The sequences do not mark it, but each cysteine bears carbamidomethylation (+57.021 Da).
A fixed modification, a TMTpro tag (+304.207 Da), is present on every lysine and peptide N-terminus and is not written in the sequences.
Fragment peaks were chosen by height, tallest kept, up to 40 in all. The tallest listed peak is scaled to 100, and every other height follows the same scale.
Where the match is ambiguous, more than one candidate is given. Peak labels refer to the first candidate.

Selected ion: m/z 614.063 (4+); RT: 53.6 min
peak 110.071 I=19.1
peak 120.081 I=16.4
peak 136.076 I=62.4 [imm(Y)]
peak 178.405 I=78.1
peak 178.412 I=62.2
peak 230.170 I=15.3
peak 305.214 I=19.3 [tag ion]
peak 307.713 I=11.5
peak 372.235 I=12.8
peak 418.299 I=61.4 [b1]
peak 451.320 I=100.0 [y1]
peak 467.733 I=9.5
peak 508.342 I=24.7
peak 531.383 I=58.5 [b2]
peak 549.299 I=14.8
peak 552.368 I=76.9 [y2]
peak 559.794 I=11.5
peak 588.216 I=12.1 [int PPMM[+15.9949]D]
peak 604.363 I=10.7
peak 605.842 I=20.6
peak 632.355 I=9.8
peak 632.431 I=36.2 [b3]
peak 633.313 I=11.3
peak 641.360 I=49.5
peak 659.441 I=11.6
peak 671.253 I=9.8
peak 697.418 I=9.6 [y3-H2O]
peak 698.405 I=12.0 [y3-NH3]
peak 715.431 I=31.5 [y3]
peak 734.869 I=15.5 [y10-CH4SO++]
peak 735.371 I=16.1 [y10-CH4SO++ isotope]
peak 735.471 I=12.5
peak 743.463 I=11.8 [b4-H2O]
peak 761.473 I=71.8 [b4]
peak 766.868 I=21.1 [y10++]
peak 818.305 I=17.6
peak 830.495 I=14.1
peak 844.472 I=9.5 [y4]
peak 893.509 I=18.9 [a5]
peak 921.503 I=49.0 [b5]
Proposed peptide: LLTECPPMM[+15.9949]DTEYTK, 0.50 or LLTECPPM[+15.9949]MDTEYTK, 0.50
Same sequence; the site is what is uncertain.
Protein: Exportin-2 (CSE1L, P55060) | Neutral mass: 2452.223 Da

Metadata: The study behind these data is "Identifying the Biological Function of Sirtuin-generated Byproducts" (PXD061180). The sample comes from Homo sapiens. Sample details: strain: HCT116; material: cell lysate; extract: soluble fraction after 48-58 °C heat gradient; multiplexed treatments: water control, O-acetyl-ADP-ribose, ADP-ribose, nicotinamide, NAD, AMP (1 mM each). Digestion enzyme: trypsin. The instrument in this experiment was Orbitrap Fusion Lumos; ions were fragmented by HCD.